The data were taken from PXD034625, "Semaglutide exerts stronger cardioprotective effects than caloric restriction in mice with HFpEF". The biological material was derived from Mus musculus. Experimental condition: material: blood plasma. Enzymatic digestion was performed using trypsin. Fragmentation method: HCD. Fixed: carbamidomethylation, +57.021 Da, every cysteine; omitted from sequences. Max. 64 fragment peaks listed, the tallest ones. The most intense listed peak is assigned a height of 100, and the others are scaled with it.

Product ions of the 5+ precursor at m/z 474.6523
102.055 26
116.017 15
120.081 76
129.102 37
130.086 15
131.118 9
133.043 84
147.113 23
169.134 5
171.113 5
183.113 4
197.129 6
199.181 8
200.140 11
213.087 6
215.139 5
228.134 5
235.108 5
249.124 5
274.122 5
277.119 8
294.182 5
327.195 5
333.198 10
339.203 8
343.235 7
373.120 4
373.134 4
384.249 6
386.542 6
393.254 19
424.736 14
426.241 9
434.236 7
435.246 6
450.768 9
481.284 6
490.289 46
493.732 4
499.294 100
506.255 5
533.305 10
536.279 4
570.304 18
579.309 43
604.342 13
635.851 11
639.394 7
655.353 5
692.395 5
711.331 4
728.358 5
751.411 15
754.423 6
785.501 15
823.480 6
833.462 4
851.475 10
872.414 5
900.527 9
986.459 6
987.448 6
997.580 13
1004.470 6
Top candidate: NLKQEDFE(-h2o)LLCPDGTRKPVK, probability 0.80; alternatively NLKQED(-h2o)FELLCPDGTRKPVK, probability 0.05; alternatively other, probability 0.15
The site of the modification is ambiguous.
Annotated peaks, assuming the first:
102.06 immonium E
120.08 immonium F
129.10 y1-H2O
130.09 y1-NH3
133.04 immonium C(cam)
147.11 y1
169.13 internal-PV-CO
197.13 internal-PV
200.14 a2
213.09 internal-PD
228.13 b2
274.12 internal-LC
333.20 y9+++
339.20 b3-NH3
343.24 y3
373.12 internal-CPD
373.13 internal-QED
384.25 y7-H2O++
386.54 y10+++
393.25 y7++
450.77 y8++
490.29 y9-H2O++
493.73 b8++
499.29 y9++
570.30 y10-H2O++
579.31 y10++
635.85 y11++
655.35 internal-PDGTRK
692.40 y12++
711.33 b6-NH3
728.36 b6
785.50 y7
900.53 y8
986.46 b8
997.58 y9